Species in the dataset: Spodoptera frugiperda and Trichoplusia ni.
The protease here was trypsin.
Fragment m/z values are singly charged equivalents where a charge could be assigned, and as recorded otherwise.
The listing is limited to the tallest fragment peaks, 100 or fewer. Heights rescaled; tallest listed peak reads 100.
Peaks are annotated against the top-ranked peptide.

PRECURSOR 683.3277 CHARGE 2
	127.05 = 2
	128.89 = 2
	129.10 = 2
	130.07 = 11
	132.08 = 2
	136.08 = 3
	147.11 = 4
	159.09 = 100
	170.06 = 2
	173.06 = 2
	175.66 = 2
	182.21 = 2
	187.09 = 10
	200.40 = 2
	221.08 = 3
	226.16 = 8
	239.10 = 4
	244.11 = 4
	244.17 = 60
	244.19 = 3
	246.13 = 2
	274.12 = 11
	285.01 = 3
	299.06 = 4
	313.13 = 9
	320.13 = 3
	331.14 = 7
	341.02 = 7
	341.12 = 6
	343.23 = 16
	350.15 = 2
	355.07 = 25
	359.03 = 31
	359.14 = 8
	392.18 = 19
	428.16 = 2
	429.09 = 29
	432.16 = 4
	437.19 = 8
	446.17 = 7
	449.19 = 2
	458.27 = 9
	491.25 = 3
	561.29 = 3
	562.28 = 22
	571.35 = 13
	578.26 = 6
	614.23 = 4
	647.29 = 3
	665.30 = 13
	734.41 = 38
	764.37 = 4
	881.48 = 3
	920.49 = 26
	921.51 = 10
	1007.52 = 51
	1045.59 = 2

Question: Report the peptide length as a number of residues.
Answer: The peptide is 11 residues long.

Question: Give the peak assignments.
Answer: y1 +K = 147.11; y2 +P = 244.17; y3 +V = 343.23; y4 +D = 458.27; y5 +L = 571.35; y6 +Y = 734.41; y7 +W = 920.49; y8 +S = 1007.52; b2 +N(+0.98)G = 173.06; b3 +W = 359.14; b4 +S = 446.17; y1-H2O = 129.10; y2-H2O = 226.16; b3-H2O = 341.12; b4-H2O = 428.16; b5-H2O = 614.23; a3 = 331.14; int. GW = 244.11; int. WS = 274.12; int. WY = 350.15; int. YLD = 392.18; int. SWY = 437.19; int. YLDV = 491.25; immonium Y = 136.08; immonium W = 159.09

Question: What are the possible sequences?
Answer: N(+0.98)GWSWYLDVPK
Match probability: 99%

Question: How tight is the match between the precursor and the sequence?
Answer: Calculated m/z 683.3273 implies an error of +0.5 ppm.

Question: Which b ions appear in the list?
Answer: b2, b3 and b4.

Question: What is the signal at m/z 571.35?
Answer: You are looking at y5 at m/z 571.35, which corresponds to the last 5 residues (LDVPK), charge 1+.

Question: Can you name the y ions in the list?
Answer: y1, y2, y3, y4, y5, y6, y7 and y8.